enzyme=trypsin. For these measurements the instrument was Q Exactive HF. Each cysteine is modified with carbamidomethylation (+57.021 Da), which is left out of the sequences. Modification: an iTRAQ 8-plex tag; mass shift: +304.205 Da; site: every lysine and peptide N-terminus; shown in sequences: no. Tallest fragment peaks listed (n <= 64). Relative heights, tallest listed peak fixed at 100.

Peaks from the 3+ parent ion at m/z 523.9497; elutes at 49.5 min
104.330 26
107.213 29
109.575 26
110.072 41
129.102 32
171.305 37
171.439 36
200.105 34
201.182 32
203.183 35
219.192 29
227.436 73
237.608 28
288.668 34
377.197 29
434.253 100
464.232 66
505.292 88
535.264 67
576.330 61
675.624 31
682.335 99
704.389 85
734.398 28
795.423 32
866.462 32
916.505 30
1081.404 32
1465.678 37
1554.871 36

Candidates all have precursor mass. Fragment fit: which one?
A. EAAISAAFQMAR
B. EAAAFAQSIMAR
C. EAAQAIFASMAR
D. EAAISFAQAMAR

Best fit: C

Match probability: 99%
Fragment ions: y3 (377.20), y4 (464.23), y5 (535.26), y6 (682.34), y7 (795.42), y8 (866.46), b1 (434.25), b2 (505.29), b3 (576.33), b4 (704.39), internal-AQ (200.11)